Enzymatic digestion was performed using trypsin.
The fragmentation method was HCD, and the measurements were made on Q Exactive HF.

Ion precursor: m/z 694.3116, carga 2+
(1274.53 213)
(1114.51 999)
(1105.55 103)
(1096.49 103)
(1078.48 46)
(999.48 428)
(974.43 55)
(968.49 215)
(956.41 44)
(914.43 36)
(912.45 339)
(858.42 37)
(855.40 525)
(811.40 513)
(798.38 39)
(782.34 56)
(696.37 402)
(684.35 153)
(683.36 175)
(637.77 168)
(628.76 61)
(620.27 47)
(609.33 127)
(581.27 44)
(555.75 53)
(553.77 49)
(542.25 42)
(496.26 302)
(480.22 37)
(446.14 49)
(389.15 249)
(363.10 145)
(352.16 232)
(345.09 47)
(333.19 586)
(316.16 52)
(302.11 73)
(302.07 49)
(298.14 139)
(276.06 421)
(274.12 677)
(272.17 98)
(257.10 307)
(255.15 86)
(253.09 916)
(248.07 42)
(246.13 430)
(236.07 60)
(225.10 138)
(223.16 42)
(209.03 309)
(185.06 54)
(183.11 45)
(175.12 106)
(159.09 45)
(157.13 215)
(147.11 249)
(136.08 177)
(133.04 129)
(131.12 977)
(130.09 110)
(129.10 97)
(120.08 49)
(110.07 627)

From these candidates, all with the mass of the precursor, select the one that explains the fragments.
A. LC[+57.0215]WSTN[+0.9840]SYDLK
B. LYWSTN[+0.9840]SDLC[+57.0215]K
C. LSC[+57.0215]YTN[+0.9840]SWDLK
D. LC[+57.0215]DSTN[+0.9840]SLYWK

Choice D, LC[+57.0215]DSTN[+0.9840]SLYWK.

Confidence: very strong, 99%
Peak labels: {"129.10": "y1-H2O", "130.09": "y1-NH3", "133.04": "imm C(cam)", "136.08": "imm Y", "147.11": "y1", "159.09": "imm W", "246.13": "a2", "248.07": "internal-C[+57.0215]D-CO", "274.12": "b2", "276.06": "internal-C[+57.0215]D", "316.16": "y2-NH3", "333.19": "y2", "345.09": "internal-C[+57.0215]DS-H2O", "363.10": "internal-C[+57.0215]DS", "389.15": "b3", "496.26": "y3", "609.33": "y4", "628.76": "y10-H2O^2", "637.77": "y10^2", "696.37": "y5", "811.40": "y6", "912.45": "y7", "999.48": "y8", "1096.49": "y9-H2O", "1114.51": "y9", "1274.53": "y10"}